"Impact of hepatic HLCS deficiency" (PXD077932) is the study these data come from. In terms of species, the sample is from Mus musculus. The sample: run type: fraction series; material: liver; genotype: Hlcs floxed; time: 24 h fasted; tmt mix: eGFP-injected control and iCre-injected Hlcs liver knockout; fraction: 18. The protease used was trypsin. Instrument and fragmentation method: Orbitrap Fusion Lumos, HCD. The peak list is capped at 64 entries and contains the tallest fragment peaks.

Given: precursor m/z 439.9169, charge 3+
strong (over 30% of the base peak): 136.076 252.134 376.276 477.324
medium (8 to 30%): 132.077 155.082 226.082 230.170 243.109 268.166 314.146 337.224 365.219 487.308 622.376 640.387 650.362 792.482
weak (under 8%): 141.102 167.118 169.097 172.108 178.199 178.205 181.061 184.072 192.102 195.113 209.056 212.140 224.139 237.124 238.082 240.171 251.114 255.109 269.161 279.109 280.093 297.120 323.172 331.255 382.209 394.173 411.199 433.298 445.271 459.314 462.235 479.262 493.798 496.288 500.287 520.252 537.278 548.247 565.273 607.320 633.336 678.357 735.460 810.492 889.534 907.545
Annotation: [(376.276, "y1 +K(+229.16)"), (477.324, "y2 +T"), (640.387, "y3 +Y"), (810.492, "y5 +GL"), (907.545, "y6 +P"), (243.109, "b2 +NQ"), (314.146, "b3 +A"), (411.199, "b4 +P"), (565.273, "b6 +PG"), (678.357, "b7 +L"), (459.314, "y2-18"), (622.376, "y3-18"), (735.460, "y4-18"), (792.482, "y5-18"), (889.534, "y6-18"), (445.271, "y6-18^2"), (493.798, "y7-18^2"), (226.082, "b2-17"), (297.120, "b3-17"), (394.173, "b4-17"), (548.247, "b6-17"), (537.278, "a6"), (650.362, "a7"), (141.102, "internal-AP-28"), (155.082, "internal-PG"), (167.118, "internal-PP-28"), (169.097, "internal-AP"), (195.113, "internal-PP"), (252.134, "internal-PPG"), (268.166, "internal-PGL"), (323.172, "internal-APPG"), (365.219, "internal-PPGL"), (136.076, "imm Y"), (230.170, "tag ion")]
Candidate peptides:
1. NQAPPGLYTK(+229.16) - 0.99
PTMs: a TMT 6/10/11-plex tag on K10
Mass error: -0.2 ppm
Protein: Argininosuccinate synthase (Ass1, P16460)
Taxon: Mus musculus
Precursor neutral mass: 1316.729 Da
Stretches of unproven order: N1-Q2